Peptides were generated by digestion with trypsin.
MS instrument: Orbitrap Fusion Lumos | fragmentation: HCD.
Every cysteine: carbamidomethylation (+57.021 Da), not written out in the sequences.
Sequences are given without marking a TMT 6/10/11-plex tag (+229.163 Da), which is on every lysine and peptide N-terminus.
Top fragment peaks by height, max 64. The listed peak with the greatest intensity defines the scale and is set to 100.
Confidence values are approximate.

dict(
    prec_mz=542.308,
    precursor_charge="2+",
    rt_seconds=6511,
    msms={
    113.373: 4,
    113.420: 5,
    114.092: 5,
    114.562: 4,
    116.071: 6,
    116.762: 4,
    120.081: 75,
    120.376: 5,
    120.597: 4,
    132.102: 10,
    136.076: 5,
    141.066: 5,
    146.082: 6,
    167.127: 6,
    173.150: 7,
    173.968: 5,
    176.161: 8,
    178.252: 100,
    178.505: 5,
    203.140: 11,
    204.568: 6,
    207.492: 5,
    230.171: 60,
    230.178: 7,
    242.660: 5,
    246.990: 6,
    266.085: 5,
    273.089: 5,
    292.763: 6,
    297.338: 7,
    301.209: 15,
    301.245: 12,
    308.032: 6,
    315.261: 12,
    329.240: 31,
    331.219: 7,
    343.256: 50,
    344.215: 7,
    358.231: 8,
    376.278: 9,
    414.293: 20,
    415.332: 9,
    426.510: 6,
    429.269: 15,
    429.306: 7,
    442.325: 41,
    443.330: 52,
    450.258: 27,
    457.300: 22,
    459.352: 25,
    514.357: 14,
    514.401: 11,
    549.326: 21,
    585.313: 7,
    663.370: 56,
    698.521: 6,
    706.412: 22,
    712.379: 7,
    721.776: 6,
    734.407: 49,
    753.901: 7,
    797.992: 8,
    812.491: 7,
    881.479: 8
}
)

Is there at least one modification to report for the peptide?
No modifications to list.

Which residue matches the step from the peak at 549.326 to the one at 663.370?
A residue mass of 114.043, that of asparagine (N), matches the observed gap of 114.044.

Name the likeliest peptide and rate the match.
{"GYVNAFAL": "firm"}

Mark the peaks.
132.102 -> y1; 203.140 -> y2; 450.258 -> b2; 549.326 -> b3; 663.370 -> b4; 734.407 -> b5; 881.479 -> b6; 114.092 -> y1-H2O; 706.412 -> a5; 120.081 -> F immonium; 136.076 -> Y immonium; 230.171 -> whole tag